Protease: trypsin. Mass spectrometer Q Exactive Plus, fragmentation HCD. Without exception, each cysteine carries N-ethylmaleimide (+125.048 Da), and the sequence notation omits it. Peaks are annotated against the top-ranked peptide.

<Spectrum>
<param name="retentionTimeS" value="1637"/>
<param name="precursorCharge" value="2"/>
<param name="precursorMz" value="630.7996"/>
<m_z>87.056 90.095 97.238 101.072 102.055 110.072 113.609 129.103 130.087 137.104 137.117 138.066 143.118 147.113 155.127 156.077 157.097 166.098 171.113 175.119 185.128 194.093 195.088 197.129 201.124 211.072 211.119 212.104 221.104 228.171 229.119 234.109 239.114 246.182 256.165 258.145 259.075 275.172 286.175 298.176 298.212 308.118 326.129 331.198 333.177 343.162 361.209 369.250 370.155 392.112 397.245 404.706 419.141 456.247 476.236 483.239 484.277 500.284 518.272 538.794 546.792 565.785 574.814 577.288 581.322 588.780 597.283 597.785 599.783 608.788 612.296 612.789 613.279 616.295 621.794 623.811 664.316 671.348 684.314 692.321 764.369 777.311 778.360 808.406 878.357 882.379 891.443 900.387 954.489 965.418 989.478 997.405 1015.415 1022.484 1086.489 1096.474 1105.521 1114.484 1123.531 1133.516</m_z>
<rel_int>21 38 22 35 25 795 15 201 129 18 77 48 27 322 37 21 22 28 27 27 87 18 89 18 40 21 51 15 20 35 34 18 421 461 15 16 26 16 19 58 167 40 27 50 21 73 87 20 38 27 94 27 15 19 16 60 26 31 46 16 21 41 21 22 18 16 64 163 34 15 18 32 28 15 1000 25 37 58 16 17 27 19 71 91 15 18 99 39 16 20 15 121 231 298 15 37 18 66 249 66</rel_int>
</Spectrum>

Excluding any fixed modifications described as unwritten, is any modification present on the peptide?
Negative.

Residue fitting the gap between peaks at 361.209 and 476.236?
The match is aspartate (D): gap 115.027, residue mass 115.027.

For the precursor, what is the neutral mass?
1259.585 Da, calculated as (m/z − 1.00728) × 2.

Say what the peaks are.
147.113,y1
246.182,y2
361.209,y3
476.236,y4
577.288,y5
664.316,y6
778.360,y7
891.443,y8
1022.484,y9
1123.531,y10
239.114,b2
370.155,b3
483.239,b4
597.283,b5
684.314,b6
900.387,b8
1015.415,b9
1114.484,b10
129.103,y1-H2O
130.087,y1-NH3
228.171,y2-H2O
1105.521,y10-H2O
221.104,b2-H2O
882.379,b8-H2O
997.405,b9-H2O
1096.474,b10-H2O
211.119,a2
1086.489,a10
621.794,parent-H2O++
419.141,STDD internal
87.056,immonium N
110.072,immonium H

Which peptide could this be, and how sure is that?
HTMLNSTDDVK
How sure: very high, 99%

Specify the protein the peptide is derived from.
Golgin-84 (Golgin84, Q8SZ63), residues 437 to 447.